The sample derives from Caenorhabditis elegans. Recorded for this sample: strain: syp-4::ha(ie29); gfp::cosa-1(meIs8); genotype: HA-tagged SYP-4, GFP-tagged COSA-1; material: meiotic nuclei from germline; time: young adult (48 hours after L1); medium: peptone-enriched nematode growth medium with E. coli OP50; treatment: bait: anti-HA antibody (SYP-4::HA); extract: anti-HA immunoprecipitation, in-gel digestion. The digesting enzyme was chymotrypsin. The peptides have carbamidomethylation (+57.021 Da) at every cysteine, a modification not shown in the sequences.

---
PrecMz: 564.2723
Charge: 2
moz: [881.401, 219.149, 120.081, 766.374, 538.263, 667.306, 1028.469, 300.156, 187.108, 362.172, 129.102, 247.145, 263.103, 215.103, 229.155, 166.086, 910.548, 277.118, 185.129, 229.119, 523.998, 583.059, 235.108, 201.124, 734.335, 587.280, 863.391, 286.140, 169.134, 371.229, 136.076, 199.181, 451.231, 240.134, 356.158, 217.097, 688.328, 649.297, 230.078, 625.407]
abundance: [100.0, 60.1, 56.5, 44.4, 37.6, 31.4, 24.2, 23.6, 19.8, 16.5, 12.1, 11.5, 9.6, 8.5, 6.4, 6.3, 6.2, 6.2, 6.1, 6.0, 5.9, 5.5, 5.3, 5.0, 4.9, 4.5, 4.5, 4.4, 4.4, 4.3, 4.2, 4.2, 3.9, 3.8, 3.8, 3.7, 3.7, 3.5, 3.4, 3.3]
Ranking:
1. VFDVESREF, secure
Modifications: none
Calculated mass: 1126.5295 Da
Mass error: +0.5 ppm
Bond coverage: 7 of 8
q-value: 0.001
Neutral mass: 1126.530 Da
Assigned peaks:
mz,ion
166.086,y1
451.231,y3
538.263,y4
667.306,y5
766.374,y6
881.401,y7
1028.469,y8
247.145,b2
362.172,b3
277.118,y2-H2O
649.297,y5-H2O
863.391,y7-H2O
219.149,a2
187.108,internal DV-CO
201.124,internal VE-CO
215.103,internal DV
229.119,internal VE
235.108,internal FD-CO
263.103,internal FD
120.081,immonium F